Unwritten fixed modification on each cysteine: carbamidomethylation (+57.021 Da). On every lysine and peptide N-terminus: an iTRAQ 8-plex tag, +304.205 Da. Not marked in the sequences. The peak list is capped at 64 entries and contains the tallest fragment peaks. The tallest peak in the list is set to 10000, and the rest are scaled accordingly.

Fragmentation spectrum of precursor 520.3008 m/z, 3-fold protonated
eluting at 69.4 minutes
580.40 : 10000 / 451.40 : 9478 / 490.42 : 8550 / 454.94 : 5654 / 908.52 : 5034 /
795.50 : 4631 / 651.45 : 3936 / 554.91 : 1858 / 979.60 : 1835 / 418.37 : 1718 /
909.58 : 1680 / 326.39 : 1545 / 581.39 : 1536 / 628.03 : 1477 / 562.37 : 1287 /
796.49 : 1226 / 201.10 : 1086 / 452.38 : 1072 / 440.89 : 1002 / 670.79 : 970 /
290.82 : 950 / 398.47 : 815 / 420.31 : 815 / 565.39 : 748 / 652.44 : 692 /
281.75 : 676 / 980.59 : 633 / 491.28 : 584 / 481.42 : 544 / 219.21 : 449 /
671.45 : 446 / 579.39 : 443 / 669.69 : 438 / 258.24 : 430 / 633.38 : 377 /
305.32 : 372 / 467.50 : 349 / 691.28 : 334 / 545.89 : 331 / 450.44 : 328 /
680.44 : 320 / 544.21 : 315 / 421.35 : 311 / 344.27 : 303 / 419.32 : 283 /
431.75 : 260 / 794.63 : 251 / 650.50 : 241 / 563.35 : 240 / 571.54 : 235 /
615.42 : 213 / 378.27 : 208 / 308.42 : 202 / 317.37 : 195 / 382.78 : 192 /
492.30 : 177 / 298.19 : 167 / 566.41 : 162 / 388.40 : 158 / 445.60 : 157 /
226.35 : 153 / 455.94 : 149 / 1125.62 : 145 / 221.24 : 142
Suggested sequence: LFDDLAEK (confident, 99%)
Theoretical neutral mass: 1557.8864 Da; Mass error: -3.7 ppm; Share of listed intensity explained: 82%; Bonds covered: 7 of 7; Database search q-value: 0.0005; Measured neutral mass: 1557.881 Da; Residues the ladder does not order: none
Annotation:
- y2^2+, 290.82
- y3^2+, 326.39
- b4^2+, 398.47
- b1, 418.37
- b1 isotope, 419.32
- y1, 451.40
- y1 isotope, 452.38
- b5^2+, 454.94
- b6-H2O^2+, 481.42
- b6^2+, 490.42
- b7-H2O^2+, 545.89
- b7^2+, 554.91
- y2-H2O or y7-H2O^2+, 562.37
- b2, 565.39
- b2 isotope, 566.41
- y7^2+, 571.54
- y2, 580.40
- y2 isotope, 581.39
- y3-H2O, 633.38
- y3, 651.45
- b3, 680.44
- b4, 795.50
- b4 isotope, 796.49
- b5, 908.52
- b5 isotope, 909.58
- b6, 979.60
- b6 isotope, 980.59

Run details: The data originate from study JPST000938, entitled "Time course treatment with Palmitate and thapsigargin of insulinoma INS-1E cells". Source organism: Rattus rattus. Conditions of this sample: material: INS-1E insulinoma cells; strain: INS-1E. Proteins were subjected to digestion with trypsin. Fragmentation by CID; spectra measured on LTQ Orbitrap Velos. Fragment m/z values are accurate only to about 0.5.